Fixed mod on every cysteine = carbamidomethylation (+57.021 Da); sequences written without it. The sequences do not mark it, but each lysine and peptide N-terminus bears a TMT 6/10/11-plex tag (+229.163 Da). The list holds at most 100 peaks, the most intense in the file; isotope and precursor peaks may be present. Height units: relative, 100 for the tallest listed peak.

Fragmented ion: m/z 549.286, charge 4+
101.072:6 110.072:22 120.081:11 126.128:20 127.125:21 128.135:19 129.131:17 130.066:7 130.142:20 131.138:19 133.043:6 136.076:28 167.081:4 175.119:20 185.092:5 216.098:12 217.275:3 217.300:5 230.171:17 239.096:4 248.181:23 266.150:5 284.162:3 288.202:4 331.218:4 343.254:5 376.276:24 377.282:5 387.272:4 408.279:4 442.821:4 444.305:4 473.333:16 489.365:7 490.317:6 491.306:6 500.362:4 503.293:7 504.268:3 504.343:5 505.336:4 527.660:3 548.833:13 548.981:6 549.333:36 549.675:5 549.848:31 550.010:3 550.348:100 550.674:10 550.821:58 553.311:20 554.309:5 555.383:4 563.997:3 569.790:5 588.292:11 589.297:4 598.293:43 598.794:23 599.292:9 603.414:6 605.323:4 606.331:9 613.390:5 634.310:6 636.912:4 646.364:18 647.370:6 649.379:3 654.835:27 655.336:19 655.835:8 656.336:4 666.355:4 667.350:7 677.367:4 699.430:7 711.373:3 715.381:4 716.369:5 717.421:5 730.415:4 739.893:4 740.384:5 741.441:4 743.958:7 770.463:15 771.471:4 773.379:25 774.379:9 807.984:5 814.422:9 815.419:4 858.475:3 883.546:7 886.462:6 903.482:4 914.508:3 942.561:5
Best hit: GWDQGLLGMCEGEKR - 99%
Formula: C88[13C]8H154N24[15N]2O28S2
Matched intensity: 35%
Backbone bonds with an ion: 9 of 14
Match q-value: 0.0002
Fragment annotation:
imm. Q: 101.072
tag reporter: 126.128
tag reporter: 127.125
tag reporter: 128.135
tag reporter: 129.131
tag reporter: 130.142
tag reporter: 131.138
imm. C(cam): 133.043
y1: 175.119
intact tag: 230.171
y3^2: 331.218
y6^2: 504.268
y7^2: 569.790
b3: 588.292
b3 iso1: 589.297
y8^2: 598.293
y8^2 iso1: 598.794
y8^2 iso2: 599.292
y9^2: 654.835
y9^2 iso1: 655.336
y9^2 iso2: 655.835
y9^2 iso3: 656.336
y10^2: 711.373
b4: 716.369
y11^2: 739.893
b5: 773.379
b5 iso1: 774.379
a6: 858.475
b6: 886.462

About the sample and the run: Sample from Rattus norvegicus. Proteins were digested with trypsin. Instrument and fragmentation method: Q Exactive HF, HCD.